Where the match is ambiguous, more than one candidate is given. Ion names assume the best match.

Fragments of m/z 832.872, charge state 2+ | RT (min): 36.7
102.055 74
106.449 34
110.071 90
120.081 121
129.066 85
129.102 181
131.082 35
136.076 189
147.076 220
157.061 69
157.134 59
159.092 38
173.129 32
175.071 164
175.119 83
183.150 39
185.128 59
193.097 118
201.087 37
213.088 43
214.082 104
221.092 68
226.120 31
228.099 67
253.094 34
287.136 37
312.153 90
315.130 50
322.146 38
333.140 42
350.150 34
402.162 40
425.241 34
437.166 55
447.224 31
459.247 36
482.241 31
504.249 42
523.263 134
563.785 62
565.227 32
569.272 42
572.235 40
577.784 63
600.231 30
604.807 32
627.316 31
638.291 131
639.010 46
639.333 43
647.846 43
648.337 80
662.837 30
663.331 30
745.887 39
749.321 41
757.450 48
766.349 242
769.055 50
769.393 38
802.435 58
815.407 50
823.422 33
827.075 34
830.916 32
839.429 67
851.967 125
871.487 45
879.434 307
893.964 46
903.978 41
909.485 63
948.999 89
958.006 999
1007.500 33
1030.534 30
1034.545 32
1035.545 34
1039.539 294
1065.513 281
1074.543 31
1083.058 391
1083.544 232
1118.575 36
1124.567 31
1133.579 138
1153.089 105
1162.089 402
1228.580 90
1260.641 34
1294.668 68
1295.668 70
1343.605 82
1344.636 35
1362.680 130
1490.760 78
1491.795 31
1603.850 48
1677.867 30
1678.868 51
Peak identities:
imm. F: 120.08
imm. Y: 136.08
imm. W: 159.09
y(1)+: 175.12
a(2)+: 193.10
b(2)+: 221.09
b(4)+: 437.17
y(5)+: 523.26
a(5)+: 572.24
b(5)+: 600.23
y(6)+: 638.29
y(7)-NH3+: 749.32
y(7)+: 766.35
y(8)+: 879.43
y(9)+: 1065.51
y(10)+: 1228.58
y(11)+: 1343.61
Rank 1: GYTDYWLQDGSFGR
Confidence: 0.99
Alternatives: -
PTMs: none; Formula: C76H101N19O24; Monoisotopic mass: 1663.7267 Da; Share of listed intensity explained: 23%; Backbone bonds with an ion: 9 of 13; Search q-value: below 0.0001; Protein match: TonB-dependent receptor plug (Celly_0448, F0R9G1); Residues: 959-972; Organism: Cellulophaga lytica; Neutral mass: 1663.729 Da; Order taken from the database: G1-Y2, G10-G13

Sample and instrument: Species listed for the study: Cellulophaga lytica and Pseudosulfitobacter pseudonitzschiae. Recorded for this sample: material: cells from agar colonies; medium: RMAR agar (1.2% agar). Peptides were generated by digestion with trypsin. Acquisition: HCD on Orbitrap Exploris 480.